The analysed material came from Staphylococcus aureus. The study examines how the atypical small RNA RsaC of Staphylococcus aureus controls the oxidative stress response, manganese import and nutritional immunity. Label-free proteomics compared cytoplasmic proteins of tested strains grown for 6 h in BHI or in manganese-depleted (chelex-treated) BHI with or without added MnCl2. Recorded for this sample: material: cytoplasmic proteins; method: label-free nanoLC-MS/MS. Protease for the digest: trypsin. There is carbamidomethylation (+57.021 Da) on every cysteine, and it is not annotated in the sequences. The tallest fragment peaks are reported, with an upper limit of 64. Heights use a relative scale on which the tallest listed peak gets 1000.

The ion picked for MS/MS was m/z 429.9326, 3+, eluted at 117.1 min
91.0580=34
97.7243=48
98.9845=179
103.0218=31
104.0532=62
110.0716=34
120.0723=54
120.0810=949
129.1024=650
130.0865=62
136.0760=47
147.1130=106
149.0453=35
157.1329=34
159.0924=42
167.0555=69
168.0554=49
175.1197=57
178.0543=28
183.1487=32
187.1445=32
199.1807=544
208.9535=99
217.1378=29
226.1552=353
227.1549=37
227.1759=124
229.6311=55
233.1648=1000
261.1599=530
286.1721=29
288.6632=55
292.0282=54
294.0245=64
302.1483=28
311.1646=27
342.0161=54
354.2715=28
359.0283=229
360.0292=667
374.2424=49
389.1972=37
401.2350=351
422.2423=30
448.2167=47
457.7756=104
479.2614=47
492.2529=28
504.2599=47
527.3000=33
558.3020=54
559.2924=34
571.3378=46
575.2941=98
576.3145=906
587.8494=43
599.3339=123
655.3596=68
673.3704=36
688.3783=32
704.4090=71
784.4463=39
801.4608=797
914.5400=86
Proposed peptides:
1. LFIIPKPGFQK: confident, 99%
Modifications: none
Elemental formula: C65H102N14O13
Calculated monoisotopic mass: 1286.7751 Da
Backbone bonds with an ion: 9 of 10
Ion assignments:
| m/z | ion |
|---|---|
| 120.0810 | imm F |
| 129.1024 | y1-18 |
| 130.0865 | y1-17 |
| 147.1130 | y1 |
| 199.1807 | int II-28 |
| 226.1552 | int PK |
| 227.1759 | int II |
| 233.1648 | a2 |
| 261.1599 | b2 |
| 288.6632 | y5^2 |
| 302.1483 | int PGF |
| 374.2424 | b3 |
| 401.2350 | y7^2 |
| 422.2423 | y3 |
| 457.7756 | y8^2 |
| 479.2614 | y4 |
| 527.3000 | int PKPGF |
| 559.2924 | y5-17 |
| 571.3378 | b10^2 |
| 576.3145 | y5 |
| 587.8494 | y10^2 |
| 655.3596 | int PKPGFQ |
| 704.4090 | y6 |
| 801.4608 | y7 |
| 914.5400 | y8 |